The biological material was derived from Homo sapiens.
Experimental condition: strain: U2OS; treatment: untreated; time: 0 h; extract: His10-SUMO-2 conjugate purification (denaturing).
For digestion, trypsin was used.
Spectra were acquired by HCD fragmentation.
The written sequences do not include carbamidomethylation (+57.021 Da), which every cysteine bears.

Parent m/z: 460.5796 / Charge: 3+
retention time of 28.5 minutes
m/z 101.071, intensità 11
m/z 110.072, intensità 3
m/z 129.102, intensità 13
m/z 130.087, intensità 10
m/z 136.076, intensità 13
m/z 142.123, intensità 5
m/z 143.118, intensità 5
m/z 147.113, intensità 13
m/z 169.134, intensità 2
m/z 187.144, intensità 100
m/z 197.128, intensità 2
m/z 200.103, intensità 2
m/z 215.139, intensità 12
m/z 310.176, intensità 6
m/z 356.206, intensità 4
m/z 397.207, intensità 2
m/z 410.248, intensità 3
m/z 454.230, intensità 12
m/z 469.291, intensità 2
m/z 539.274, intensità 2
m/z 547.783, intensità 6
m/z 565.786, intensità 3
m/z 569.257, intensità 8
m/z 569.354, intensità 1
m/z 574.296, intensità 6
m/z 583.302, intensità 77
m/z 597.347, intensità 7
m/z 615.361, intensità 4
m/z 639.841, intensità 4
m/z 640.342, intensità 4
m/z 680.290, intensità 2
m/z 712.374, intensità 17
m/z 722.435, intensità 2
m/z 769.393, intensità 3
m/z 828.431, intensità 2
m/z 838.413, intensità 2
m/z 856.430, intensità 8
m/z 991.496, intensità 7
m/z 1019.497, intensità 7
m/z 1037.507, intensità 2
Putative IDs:
1. TIAQRIQN(+0.98)GSYK [0.99]
Chemical formula: C59H98N18O20 | Mass error: -2.5 ppm | Explained intensity: 78% | Source protein: Protein polybromo-1 (PBRM1, Q86U86) | Location: 232-243 | Observed mass: 1378.717 Da | Stretches of unproven order: Q4-Q7
Fragment annotation:
187.144 a2
583.302 y10^2
136.076 immonium Y
129.102 y1-H2O
147.113 y1
454.230 y4
215.139 b2
101.071 immonium Q
130.087 y1-NH3
569.257 y5
547.783 y9^2
310.176 y2
574.296 y10-H2O^2
356.206 internal AQR
640.342 y11^2 M+1
639.841 y11^2
680.290 y6-NH3
469.291 internal IAQR
539.274 y9-NH3^2
397.207 y3
200.103 internal AQ
197.128 b2-H2O